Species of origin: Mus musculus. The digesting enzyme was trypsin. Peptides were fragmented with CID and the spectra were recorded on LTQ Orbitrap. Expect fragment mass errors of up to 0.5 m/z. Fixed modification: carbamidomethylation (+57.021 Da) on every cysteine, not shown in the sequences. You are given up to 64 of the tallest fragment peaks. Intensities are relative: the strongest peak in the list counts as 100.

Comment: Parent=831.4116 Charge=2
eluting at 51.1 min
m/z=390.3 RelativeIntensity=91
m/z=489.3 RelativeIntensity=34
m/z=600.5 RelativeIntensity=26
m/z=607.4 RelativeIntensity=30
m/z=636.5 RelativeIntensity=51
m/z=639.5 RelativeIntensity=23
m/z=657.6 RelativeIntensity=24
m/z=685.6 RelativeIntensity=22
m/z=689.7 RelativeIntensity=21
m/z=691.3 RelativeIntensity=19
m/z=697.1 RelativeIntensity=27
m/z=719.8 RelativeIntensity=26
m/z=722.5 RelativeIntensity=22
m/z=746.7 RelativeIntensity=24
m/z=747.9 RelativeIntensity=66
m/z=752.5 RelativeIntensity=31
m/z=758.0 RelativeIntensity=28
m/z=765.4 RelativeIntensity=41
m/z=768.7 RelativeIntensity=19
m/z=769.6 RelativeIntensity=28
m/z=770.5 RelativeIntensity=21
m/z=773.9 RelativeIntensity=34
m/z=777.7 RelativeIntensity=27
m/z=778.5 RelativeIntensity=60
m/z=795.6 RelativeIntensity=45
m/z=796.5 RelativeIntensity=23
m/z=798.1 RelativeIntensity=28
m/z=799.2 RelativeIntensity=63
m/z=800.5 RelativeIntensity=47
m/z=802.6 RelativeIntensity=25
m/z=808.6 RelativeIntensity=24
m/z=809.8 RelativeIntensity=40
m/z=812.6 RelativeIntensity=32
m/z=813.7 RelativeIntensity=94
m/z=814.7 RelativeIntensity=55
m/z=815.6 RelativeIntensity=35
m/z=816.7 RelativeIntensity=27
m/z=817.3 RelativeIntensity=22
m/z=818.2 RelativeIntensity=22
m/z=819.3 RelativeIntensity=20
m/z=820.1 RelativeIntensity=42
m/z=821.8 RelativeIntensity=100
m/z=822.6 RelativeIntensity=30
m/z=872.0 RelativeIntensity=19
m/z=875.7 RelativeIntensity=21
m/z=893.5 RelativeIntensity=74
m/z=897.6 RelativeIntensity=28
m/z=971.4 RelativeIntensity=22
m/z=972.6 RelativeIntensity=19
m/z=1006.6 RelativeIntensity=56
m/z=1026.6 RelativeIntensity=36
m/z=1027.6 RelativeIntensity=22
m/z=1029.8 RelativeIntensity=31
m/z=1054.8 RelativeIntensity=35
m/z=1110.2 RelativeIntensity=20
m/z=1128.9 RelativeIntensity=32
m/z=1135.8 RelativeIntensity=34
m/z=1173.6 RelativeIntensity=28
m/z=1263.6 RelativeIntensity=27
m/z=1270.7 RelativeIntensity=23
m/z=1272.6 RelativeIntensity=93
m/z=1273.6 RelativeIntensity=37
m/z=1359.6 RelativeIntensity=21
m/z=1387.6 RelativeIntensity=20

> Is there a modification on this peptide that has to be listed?
Yes, this peptide has oxidation on M10.

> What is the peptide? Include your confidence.
GIVEQEIQEM[Oxidation]VSQR, probability 0.99

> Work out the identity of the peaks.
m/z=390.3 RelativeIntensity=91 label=y3
m/z=489.3 RelativeIntensity=34 label=y4
m/z=600.5 RelativeIntensity=26 label=unknown
m/z=607.4 RelativeIntensity=30 label=unknown
m/z=636.5 RelativeIntensity=51 label=y5
m/z=639.5 RelativeIntensity=23 label=b6-17
m/z=657.6 RelativeIntensity=24 label=unknown
m/z=685.6 RelativeIntensity=22 label=unknown
m/z=689.7 RelativeIntensity=21 label=unknown
m/z=691.3 RelativeIntensity=19 label=unknown
m/z=697.1 RelativeIntensity=27 label=y11(2+)
m/z=719.8 RelativeIntensity=26 label=unknown
m/z=722.5 RelativeIntensity=22 label=unknown
m/z=746.7 RelativeIntensity=24 label=unknown
m/z=747.9 RelativeIntensity=66 label=unknown
m/z=752.5 RelativeIntensity=31 label=unknown
m/z=758.0 RelativeIntensity=28 label=unknown
m/z=765.4 RelativeIntensity=41 label=y6
m/z=768.7 RelativeIntensity=19 label=unknown
m/z=769.6 RelativeIntensity=28 label=b7
m/z=770.5 RelativeIntensity=21 label=unknown
m/z=773.9 RelativeIntensity=34 label=unknown
m/z=777.7 RelativeIntensity=27 label=unknown
m/z=778.5 RelativeIntensity=60 label=unknown
m/z=795.6 RelativeIntensity=45 label=unknown
m/z=796.5 RelativeIntensity=23 label=unknown
m/z=798.1 RelativeIntensity=28 label=unknown
m/z=799.2 RelativeIntensity=63 label=unknown
m/z=800.5 RelativeIntensity=47 label=unknown
m/z=802.6 RelativeIntensity=25 label=unknown
m/z=808.6 RelativeIntensity=24 label=unknown
m/z=809.8 RelativeIntensity=40 label=unknown
m/z=812.6 RelativeIntensity=32 label=unknown
m/z=813.7 RelativeIntensity=94 label=unknown
m/z=814.7 RelativeIntensity=55 label=unknown
m/z=815.6 RelativeIntensity=35 label=unknown
m/z=816.7 RelativeIntensity=27 label=unknown
m/z=817.3 RelativeIntensity=22 label=unknown
m/z=818.2 RelativeIntensity=22 label=unknown
m/z=819.3 RelativeIntensity=20 label=unknown
m/z=820.1 RelativeIntensity=42 label=unknown
m/z=821.8 RelativeIntensity=100 label=unknown
m/z=822.6 RelativeIntensity=30 label=unknown
m/z=872.0 RelativeIntensity=19 label=unknown
m/z=875.7 RelativeIntensity=21 label=unknown
m/z=893.5 RelativeIntensity=74 label=y7
m/z=897.6 RelativeIntensity=28 label=b8
m/z=971.4 RelativeIntensity=22 label=unknown
m/z=972.6 RelativeIntensity=19 label=unknown
m/z=1006.6 RelativeIntensity=56 label=y8
m/z=1026.6 RelativeIntensity=36 label=b9
m/z=1027.6 RelativeIntensity=22 label=b9+i
m/z=1029.8 RelativeIntensity=31 label=unknown
m/z=1054.8 RelativeIntensity=35 label=unknown
m/z=1110.2 RelativeIntensity=20 label=unknown
m/z=1128.9 RelativeIntensity=32 label=unknown
m/z=1135.8 RelativeIntensity=34 label=y9
m/z=1173.6 RelativeIntensity=28 label=b10
m/z=1263.6 RelativeIntensity=27 label=y10
m/z=1270.7 RelativeIntensity=23 label=unknown
m/z=1272.6 RelativeIntensity=93 label=b11
m/z=1273.6 RelativeIntensity=37 label=b11+i
m/z=1359.6 RelativeIntensity=21 label=b12
m/z=1387.6 RelativeIntensity=20 label=unknown

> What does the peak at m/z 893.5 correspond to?
m/z 893.5 = y7; the last 7 residues (QEMVSQR), charge 1+.

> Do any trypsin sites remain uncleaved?
None present.

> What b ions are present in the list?
b7, b8, b9, b10, b11 and b12.

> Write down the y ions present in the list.
y3, y4, y5, y6, y7, y8, y9, y10 and y11.